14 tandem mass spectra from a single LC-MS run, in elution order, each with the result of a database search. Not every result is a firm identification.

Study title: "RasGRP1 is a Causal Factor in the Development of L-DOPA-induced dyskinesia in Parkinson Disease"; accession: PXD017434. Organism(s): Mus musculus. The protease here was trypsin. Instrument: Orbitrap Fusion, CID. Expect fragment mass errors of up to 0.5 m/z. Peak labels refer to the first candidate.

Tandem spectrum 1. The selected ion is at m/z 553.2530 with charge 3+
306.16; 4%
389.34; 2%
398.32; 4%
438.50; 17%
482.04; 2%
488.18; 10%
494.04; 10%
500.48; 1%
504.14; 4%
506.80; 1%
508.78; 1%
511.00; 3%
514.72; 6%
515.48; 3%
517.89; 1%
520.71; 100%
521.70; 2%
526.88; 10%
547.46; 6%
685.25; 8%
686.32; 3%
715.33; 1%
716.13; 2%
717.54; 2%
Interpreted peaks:
685.25	y5
306.16	b3-H3PO4^2
438.50	b5-H3PO4^2
526.88	b6-H2O^2
520.71	prec-H3PO4^3
547.46	prec-H2O^3
686.32	y5 isotope
What it could be:
1) [TMT6plex]-RRS[Phospho]PS[Phospho]PYYSR 50%

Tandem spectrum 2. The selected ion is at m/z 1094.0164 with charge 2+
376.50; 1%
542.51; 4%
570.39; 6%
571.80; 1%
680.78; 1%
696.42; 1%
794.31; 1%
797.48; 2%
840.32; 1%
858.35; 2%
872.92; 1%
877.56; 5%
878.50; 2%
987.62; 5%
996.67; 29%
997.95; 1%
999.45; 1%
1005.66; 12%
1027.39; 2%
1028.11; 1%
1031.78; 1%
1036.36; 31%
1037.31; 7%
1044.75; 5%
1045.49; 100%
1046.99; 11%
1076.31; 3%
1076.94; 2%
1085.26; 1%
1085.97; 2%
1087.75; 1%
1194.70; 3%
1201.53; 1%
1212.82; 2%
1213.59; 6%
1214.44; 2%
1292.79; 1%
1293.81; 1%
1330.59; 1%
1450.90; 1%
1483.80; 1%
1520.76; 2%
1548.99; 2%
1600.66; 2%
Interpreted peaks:
570.39	y3 +PPK[TMT6plex]
987.62	y8
1044.75	y9 +G
1194.70	y11-H2O
542.51	b3-H3PO4
696.42	b5-H3PO4
877.56	b6-H3PO4
1045.49	prec-H3PO4^2
878.50	b6-H3PO4 isotope
What it could be:
1) [TMT6plex]-SRS[Phospho]PGT[Phospho]PAGEGSGSPPK[TMT6plex] 60%
2) [TMT6plex]-S[Phospho]RSPGT[Phospho]PAGEGSGSPPK[TMT6plex] 20%
3) [TMT6plex]-SRS[Phospho]PGTPAGEGSGS[Phospho]PPK[TMT6plex] 10%
Taxon: Mus musculus

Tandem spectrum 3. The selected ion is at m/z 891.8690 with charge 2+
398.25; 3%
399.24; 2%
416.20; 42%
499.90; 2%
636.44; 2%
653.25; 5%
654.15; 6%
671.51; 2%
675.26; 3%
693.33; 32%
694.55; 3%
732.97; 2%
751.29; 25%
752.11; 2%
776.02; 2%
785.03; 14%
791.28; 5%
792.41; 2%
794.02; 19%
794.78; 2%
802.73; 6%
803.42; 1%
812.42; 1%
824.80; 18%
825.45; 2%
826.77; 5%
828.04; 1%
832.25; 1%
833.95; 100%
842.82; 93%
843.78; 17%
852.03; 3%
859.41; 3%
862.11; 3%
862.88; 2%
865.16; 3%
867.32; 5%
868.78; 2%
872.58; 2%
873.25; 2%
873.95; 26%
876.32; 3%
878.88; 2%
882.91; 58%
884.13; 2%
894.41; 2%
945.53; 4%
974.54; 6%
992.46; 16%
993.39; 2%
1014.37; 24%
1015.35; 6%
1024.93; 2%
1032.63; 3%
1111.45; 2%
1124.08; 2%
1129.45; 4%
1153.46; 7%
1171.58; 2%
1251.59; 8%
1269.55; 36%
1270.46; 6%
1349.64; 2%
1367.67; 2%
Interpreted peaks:
416.20	y4
654.15	y6 +GT[Phospho]
751.29	y7 +P
992.46	y10 +PGS
791.28	b5
1129.45	b9
398.25	y4-H2O
653.25	y7-H3PO4
894.41	y10-H3PO4
693.33	b5-H3PO4
1014.37	b8-H2O
1111.45	b9-H2O
1269.55	b11-H3PO4
842.82	prec-H3PO4^2
882.91	prec-H2O^2
752.11	y7 isotope
792.41	b5 isotope
993.39	y10 isotope
1015.35	b8-H2O isotope
1270.46	b11-H3PO4 isotope
What it could be:
1) [TMT6plex]-SGYSS[Phospho]PGSPGT[Phospho]PGSR 55%
2) [TMT6plex]-SGYS[Phospho]SPGSPGT[Phospho]PGSR 15%
3) [TMT6plex]-SGY[Phospho]SSPGSPGT[Phospho]PGSR 10%

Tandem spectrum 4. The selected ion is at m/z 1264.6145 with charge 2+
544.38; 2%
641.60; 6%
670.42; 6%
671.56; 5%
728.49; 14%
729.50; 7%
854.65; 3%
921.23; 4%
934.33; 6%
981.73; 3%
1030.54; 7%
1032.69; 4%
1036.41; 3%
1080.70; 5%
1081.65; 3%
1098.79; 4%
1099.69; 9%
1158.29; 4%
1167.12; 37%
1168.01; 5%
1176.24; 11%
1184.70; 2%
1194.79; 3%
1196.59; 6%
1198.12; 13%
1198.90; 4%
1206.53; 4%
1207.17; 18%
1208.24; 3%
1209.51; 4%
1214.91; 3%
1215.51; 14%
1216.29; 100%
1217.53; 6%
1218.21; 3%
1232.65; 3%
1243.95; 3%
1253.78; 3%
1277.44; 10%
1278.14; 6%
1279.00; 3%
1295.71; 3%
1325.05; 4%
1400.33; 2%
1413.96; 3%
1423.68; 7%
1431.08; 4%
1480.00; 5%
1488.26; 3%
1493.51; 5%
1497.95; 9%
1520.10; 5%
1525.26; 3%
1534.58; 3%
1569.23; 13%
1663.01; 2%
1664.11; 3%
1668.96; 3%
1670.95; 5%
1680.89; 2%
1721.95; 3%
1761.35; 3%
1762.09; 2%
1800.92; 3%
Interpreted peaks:
544.38	y3 +PAK[TMT6plex]
641.60	y4 +P
728.49	y5 +S
1098.79	y9
1198.12	y10 +V
1664.11	y14
1032.69	b6
1800.92	b14
1080.70	y9-H2O
1480.00	y13-NH3
1663.01	y15-H3PO4
670.42	b4-H3PO4
1668.96	b13-NH3
1215.51	prec-H3PO4^2
729.50	y5 isotope
What it could be:
1) [TMT6plex]-RSS[Phospho]QPS[Phospho]PTTVPASDSPPAK[TMT6plex] 25%
2) [TMT6plex]-RS[Phospho]SQPS[Phospho]PTTVPASDSPPAK[TMT6plex] 25%
3) [TMT6plex]-RSS[Phospho]QPSPTT[Phospho]VPASDSPPAK[TMT6plex] 10%
4) [TMT6plex]-RS[Phospho]SQPSPTT[Phospho]VPASDSPPAK[TMT6plex] 10%

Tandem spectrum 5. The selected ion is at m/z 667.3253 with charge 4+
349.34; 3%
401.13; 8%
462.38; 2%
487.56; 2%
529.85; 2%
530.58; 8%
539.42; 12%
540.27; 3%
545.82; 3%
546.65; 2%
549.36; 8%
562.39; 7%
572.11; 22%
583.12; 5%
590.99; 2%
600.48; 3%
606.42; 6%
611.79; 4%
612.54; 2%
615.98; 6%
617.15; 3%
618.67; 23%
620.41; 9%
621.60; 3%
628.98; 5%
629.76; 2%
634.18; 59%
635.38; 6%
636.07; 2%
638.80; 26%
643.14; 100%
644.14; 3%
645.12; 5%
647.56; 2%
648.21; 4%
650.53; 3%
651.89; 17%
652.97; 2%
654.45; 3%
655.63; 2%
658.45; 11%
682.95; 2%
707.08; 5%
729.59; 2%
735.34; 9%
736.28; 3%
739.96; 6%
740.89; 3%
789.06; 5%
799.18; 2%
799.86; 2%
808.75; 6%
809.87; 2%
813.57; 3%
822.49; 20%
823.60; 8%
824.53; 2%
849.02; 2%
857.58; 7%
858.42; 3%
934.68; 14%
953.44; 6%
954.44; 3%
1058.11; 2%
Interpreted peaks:
349.34	y3 +SSR
549.36	y5 +SI
620.41	y6 +A
822.49	y8 +SD
953.44	y9 +M
545.82	y10^2 +H
651.89	y12^2 +PD
789.06	b12^2
857.58	b13^2 +H
572.11	b13^3
634.18	b10-H3PO4^2
739.96	b12-H3PO4^2
539.42	b13-H3PO4^3
735.34	y7 or y13^2
643.14	prec-H3PO4^4
621.60	y6 isotope
823.60	y8 isotope
954.44	y9 isotope
What it could be:
1) [TMT6plex]-ILVSSSRPQS[Phospho]PDHMSDASISSR 80%
2) [TMT6plex]-ILVSSS[Phospho]RPQSPDHMSDASISSR 10%
Taxon: Mus musculus

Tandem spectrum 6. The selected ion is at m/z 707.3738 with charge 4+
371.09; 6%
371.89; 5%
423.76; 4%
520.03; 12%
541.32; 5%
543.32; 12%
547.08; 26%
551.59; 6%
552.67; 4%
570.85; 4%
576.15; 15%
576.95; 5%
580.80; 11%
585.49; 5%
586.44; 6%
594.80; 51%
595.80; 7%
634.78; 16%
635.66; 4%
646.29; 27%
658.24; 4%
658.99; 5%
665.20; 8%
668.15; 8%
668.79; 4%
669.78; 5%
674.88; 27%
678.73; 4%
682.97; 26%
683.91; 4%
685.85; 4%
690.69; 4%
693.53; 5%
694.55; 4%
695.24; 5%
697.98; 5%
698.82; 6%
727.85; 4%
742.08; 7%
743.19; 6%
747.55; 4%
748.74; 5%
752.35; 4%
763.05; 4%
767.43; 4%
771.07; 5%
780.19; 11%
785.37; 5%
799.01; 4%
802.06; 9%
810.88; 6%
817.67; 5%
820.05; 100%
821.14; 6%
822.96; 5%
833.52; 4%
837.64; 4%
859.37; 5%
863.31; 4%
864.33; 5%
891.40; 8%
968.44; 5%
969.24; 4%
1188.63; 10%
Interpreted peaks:
820.05	y11^2
576.15	y12^3 +S
968.44	y14^2 +PL
646.29	b4
891.40	b7 +TSG
1188.63	b10 +PLS
594.80	b10^2
780.19	b14^2
547.08	b3 or y11^3
682.97	prec-H3PO4^4
What it could be:
1) [TMT6plex]-TESVTSGPLSPEGSPSK[TMT6plex]S[Phospho]PSK[TMT6plex] 45%
2) [TMT6plex]-TESVTSGPLSPEGSPSK[TMT6plex]SPS[Phospho]K[TMT6plex] 30%
3) [TMT6plex]-TESVTSGPLS[Phospho]PEGSPSK[TMT6plex]SPSK[TMT6plex] 15%
4) [TMT6plex]-TESVTSGPLSPEGSPS[Phospho]K[TMT6plex]SPSK[TMT6plex] 5%
Taxon: Mus musculus

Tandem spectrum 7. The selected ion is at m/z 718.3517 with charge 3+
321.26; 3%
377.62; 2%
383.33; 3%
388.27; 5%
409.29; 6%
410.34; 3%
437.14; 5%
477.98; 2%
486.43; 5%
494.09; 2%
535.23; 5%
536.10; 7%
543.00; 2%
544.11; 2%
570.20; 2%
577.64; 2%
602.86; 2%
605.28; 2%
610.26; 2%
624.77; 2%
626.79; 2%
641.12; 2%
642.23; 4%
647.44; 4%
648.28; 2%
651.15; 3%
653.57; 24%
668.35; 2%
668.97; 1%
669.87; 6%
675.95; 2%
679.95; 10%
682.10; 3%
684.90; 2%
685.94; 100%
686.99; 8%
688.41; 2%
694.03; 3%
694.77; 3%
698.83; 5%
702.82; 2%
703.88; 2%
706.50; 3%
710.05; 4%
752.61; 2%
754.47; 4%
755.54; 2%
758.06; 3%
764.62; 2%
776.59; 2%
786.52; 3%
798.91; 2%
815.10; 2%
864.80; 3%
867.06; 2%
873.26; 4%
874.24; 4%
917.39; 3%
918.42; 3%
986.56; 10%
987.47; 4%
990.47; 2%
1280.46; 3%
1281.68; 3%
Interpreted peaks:
409.29	y3 +PHR
873.26	y7
535.23	y9^2 +PV
754.47	b5
917.39	b6 +Y
1280.46	b9 +S[Phospho]PV
388.27	y7-H3PO4^2
651.15	y11-H3PO4^2
986.56	b7-H3PO4
685.94	prec-H3PO4^3
755.54	b5 isotope
987.47	b7-H3PO4 isotope
What it could be:
1) [TMT6plex]-SPQVLYS[Phospho]PVSPLS[Phospho]PHR 70%
2) [TMT6plex]-SPQVLYS[Phospho]PVS[Phospho]PLSPHR 25%
Taxon: Mus musculus

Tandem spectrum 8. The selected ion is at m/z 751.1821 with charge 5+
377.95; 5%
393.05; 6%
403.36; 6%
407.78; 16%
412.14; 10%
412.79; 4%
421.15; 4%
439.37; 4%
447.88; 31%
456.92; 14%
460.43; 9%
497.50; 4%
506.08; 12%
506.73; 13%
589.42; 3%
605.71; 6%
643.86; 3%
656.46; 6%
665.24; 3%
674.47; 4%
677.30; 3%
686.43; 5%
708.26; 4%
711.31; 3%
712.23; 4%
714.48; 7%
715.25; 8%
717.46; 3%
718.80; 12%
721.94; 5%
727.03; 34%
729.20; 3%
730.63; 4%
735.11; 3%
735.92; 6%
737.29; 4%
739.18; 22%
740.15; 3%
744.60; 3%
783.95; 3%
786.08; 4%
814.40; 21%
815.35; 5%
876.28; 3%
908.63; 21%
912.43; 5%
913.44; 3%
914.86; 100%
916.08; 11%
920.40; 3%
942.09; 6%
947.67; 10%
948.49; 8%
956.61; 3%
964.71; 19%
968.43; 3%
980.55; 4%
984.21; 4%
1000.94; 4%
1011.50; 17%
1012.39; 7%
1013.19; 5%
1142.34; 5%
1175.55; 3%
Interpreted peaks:
460.43	y4
589.42	y5 +E
717.46	y6 +Q
814.40	y7 +P
407.78	y7^2
984.21	y15^2
947.67	y23^3
912.43	b7
456.92	b7^2
1011.50	b8 +V
914.86	y22^3 or y23-H3PO4^3
815.35	y7 isotope
913.44	b7 isotope
1012.39	b8 isotope
What it could be:
1) [TMT6plex]-SPPDQSAVPNT[Phospho]PPSTPVK[TMT6plex]LEEDLPQEPTSR 40%
2) [TMT6plex]-SPPDQSAVPNTPPST[Phospho]PVK[TMT6plex]LEEDLPQEPTSR 35%
3) [TMT6plex]-SPPDQSAVPNTPPS[Phospho]TPVK[TMT6plex]LEEDLPQEPTSR 15%
Taxon: Mus musculus

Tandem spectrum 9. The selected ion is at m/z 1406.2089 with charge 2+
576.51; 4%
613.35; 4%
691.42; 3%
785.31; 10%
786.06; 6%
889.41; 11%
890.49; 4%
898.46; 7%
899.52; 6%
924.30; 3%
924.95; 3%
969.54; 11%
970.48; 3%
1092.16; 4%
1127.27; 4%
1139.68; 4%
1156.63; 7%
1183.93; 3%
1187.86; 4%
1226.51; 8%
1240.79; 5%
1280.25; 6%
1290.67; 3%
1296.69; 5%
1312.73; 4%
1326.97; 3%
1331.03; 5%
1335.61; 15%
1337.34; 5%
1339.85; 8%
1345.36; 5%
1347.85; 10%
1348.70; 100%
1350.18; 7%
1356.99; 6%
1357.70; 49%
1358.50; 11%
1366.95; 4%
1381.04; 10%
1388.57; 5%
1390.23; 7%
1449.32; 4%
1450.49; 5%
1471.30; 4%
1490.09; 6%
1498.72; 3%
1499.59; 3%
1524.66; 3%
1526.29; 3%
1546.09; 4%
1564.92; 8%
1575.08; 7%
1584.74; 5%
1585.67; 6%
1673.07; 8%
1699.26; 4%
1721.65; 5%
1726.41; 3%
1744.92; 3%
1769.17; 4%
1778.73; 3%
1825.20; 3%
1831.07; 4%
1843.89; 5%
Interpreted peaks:
691.42	y4
889.41	y6 +PT
1498.72	y12
1585.67	y13 +S
785.31	b5
898.46	b6 +I
969.54	b7 +A
1139.68	b9 +GI
1226.51	b10 +S
1744.92	y16-H3PO4
1296.69	b11-NH3
1357.70	prec-H3PO4^2
890.49	y6 isotope
970.48	b7 isotope
1499.59	y12 isotope
What it could be:
1) [TMT6plex]-QVQEAIAGISSAAQATS[Phospho]PTDEAK[TMT6plex] 75%
2) [TMT6plex]-QVQEAIAGISSAAQAT[Phospho]SPTDEAK[TMT6plex] 10%
Taxon: Mus musculus

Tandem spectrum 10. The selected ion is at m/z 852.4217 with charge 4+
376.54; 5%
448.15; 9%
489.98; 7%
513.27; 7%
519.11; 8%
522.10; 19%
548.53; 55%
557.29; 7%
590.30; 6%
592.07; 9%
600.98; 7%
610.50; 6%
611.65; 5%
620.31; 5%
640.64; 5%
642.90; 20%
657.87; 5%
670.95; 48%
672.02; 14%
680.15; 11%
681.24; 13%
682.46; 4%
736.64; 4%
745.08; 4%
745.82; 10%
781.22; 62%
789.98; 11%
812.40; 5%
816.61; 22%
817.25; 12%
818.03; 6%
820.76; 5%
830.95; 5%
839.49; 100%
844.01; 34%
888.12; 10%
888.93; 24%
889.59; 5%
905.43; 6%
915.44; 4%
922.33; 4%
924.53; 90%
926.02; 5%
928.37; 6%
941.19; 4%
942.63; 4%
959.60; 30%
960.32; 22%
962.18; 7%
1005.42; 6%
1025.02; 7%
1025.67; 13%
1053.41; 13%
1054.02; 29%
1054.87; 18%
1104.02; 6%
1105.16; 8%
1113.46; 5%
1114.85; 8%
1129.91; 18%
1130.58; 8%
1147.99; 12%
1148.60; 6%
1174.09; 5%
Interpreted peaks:
590.30	y3 +TLK[TMT6plex]
888.93	y14^2
959.60	y16^2 +AA
1053.41	y18^2 +GM
1104.02	y19^2 +T
1147.99	y20^2 +S
610.50	b4
681.24	b5 +A
812.40	b6 +M
1113.46	b9 +ETA
781.22	b14^2
816.61	b15^2 +A
1148.60	y8-NH3
What it could be:
1) [TMT6plex]-SPPVAMETASTGMAAVPDALDHS[Phospho]PSSTLK[TMT6plex] 35%
2) [TMT6plex]-SPPVAMETASTGMAAVPDALDHSPSS[Phospho]TLK[TMT6plex] 35%
3) [TMT6plex]-SPPVAMETASTGMAAVPDALDHSPS[Phospho]STLK[TMT6plex] 20%
4) [TMT6plex]-SPPVAMETASTGMAAVPDALDHSPSST[Phospho]LK[TMT6plex] 10%
Taxon: Mus musculus

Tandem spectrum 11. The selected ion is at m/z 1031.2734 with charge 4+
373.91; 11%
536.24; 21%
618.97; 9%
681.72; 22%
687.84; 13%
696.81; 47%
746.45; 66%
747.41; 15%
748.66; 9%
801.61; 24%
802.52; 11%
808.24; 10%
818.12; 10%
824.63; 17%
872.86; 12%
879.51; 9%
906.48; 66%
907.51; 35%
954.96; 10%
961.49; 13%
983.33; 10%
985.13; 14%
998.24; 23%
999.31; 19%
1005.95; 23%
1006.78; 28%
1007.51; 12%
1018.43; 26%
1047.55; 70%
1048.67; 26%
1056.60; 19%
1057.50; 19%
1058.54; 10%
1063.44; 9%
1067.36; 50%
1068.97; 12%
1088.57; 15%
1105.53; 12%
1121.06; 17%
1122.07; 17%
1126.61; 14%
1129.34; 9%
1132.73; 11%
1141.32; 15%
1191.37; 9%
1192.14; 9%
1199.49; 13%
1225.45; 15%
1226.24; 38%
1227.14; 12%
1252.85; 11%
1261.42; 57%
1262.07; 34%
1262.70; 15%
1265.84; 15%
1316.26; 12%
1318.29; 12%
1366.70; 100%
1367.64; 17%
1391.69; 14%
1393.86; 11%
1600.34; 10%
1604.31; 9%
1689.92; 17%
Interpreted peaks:
536.24	y2 +C[Carbamidomethyl]K[TMT6plex]
746.45	y4 +PI
373.91	y4^2
906.48	y5 +C[Carbamidomethyl]
1391.69	y10
696.81	y10^2
801.61	y12^2 +PL
1199.49	b10
1056.60	b18^2
1225.45	b21^2 +PQI
1261.42	b22^2 +A
1047.55	b18-H2O^2
747.41	y4 isotope
907.51	y5 isotope
What it could be:
1) [TMT6plex]-SPSVSPDRGSTPTS[Phospho]PYSVPQIAPLPSSTLC[Carbamidomethyl]PIC[Carbamidomethyl]K[TMT6plex] 40%
2) [TMT6plex]-SPSVSPDRGST[Phospho]PTSPYSVPQIAPLPSSTLC[Carbamidomethyl]PIC[Carbamidomethyl]K[TMT6plex] 15%
3) [TMT6plex]-SPSVS[Phospho]PDRGSTPTSPYSVPQIAPLPSSTLC[Carbamidomethyl]PIC[Carbamidomethyl]K[TMT6plex] 10%
4) [TMT6plex]-SPSVSPDRGSTPTSPYS[Phospho]VPQIAPLPSSTLC[Carbamidomethyl]PIC[Carbamidomethyl]K[TMT6plex] 5%

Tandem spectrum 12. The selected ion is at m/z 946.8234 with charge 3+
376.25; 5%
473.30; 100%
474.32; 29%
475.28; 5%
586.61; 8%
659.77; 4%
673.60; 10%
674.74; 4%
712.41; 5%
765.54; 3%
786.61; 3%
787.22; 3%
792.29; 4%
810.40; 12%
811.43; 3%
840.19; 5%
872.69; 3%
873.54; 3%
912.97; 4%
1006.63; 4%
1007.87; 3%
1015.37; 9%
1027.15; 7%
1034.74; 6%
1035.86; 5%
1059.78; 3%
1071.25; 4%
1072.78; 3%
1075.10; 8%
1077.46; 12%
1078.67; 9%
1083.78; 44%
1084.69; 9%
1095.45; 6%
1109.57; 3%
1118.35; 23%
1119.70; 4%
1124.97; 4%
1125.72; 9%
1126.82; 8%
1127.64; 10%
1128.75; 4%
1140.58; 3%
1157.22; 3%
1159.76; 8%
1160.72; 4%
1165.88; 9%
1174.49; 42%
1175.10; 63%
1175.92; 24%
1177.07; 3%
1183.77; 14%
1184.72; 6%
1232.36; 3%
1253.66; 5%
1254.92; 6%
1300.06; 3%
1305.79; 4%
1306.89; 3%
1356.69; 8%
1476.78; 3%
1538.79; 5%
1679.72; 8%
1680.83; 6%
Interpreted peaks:
376.25	y1 +K[TMT6plex]
473.30	y2 +P
586.61	y3 +I
786.61	y5 +LS
1159.76	y8 +PEF
872.69	y14^2
1015.37	y17^2 +PST
810.40	b6
1095.45	b9 +PST
1305.79	b11 +PL
1679.72	b15
1027.15	b18^2 +PEF
1083.78	b19^2 +L
1183.77	b21^2 +SI
1232.36	b22^2 +P
712.41	b6-H3PO4
792.29	b6-H2O
1077.46	b9-H2O
1034.74	b19-H3PO4^2
1118.35	b20-H2O^2
673.60	y4 or y10^2
1174.49	b10-H2O or b21-H2O^2
474.32	y2 isotope
811.43	b6 isotope
1160.72	y8 isotope
1306.89	b11 isotope
1680.83	b15 isotope
What it could be:
1) [TMT6plex]-SAPS[Phospho]SAPSTPLSTDAPEFLSIPK[TMT6plex] 60%
2) [TMT6plex]-SAPSS[Phospho]APSTPLSTDAPEFLSIPK[TMT6plex] 30%
3) [TMT6plex]-S[Phospho]APSSAPSTPLSTDAPEFLSIPK[TMT6plex] 5%
Taxon: Mus musculus

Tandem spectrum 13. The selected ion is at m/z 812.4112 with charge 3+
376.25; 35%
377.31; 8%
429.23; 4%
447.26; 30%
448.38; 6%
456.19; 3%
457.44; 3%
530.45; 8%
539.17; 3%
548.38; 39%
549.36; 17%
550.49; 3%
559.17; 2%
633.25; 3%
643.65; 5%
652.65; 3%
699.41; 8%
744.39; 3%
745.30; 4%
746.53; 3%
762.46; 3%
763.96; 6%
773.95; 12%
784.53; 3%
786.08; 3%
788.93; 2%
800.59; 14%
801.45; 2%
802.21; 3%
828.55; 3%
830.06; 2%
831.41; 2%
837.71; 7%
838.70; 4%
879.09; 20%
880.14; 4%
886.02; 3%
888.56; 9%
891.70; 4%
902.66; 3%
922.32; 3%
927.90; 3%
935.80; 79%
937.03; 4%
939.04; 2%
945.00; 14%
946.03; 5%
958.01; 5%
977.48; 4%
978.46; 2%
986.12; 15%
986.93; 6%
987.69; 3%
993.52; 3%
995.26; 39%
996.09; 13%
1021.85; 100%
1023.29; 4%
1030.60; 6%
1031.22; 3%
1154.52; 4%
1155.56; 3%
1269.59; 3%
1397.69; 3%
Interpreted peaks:
376.25	y1 +K[TMT6plex]
447.26	y2 +A
548.38	y3 +T
762.46	y5 +TL
891.70	y6 +E
456.19	b2 +[TMT6plex]-LI
1154.52	b8
1397.69	b10 +NE
699.41	b10^2
995.26	b15^2
1030.60	b16^2 +A
744.39	y5-H2O
879.09	b13-H2O^2
935.80	b14-H2O^2
986.12	b15-H2O^2
1021.85	b16-H2O^2
377.31	y1 isotope
448.38	y2 isotope
549.36	y3 isotope
1155.56	b8 isotope
What it could be:
1) [TMT6plex]-LISESS[Phospho]PMNEFETLTAK[TMT6plex] 45%
2) [TMT6plex]-LISES[Phospho]SPMNEFETLTAK[TMT6plex] 35%
3) [TMT6plex]-LIS[Phospho]ESSPMNEFETLTAK[TMT6plex] 15%
Taxon: Mus musculus

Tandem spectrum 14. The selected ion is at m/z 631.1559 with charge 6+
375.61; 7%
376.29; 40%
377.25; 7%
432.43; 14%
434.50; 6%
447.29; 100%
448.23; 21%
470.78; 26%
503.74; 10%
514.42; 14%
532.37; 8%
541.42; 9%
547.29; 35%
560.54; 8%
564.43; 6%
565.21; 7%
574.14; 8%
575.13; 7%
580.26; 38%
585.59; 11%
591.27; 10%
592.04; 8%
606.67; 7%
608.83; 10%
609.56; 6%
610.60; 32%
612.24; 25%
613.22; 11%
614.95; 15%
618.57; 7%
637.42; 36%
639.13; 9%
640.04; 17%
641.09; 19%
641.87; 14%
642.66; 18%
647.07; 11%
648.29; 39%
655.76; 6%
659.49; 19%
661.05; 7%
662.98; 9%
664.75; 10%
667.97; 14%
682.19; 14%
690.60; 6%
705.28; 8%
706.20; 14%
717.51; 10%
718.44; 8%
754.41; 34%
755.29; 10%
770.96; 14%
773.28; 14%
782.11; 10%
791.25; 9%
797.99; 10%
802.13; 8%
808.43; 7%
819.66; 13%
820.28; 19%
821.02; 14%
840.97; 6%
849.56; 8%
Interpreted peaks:
376.29	y1 +K[TMT6plex]
447.29	y2 +A
560.54	y3 +L
610.60	y10^2
754.41	b12^2
849.56	b6-H2O
591.27	b10-H3PO4^2
648.29	b11-H3PO4^2
705.28	b12-H3PO4^2
770.96	b13-H3PO4^2
614.95	prec-H3PO4^6
377.25	y1 isotope
448.23	y2 isotope
What it could be:
1) [TMT6plex]-HLSNVSSTGS[Phospho]IDMVDSPQLATLADEVSASLAK[TMT6plex] 25%
2) [TMT6plex]-HLSNVSS[Phospho]TGSIDMVDSPQLATLADEVSASLAK[TMT6plex] 20%
3) [TMT6plex]-HLSNVSST[Phospho]GSIDMVDSPQLATLADEVSASLAK[TMT6plex] 15%
4) [TMT6plex]-HLSNVS[Phospho]STGSIDMVDSPQLATLADEVSASLAK[TMT6plex] 15%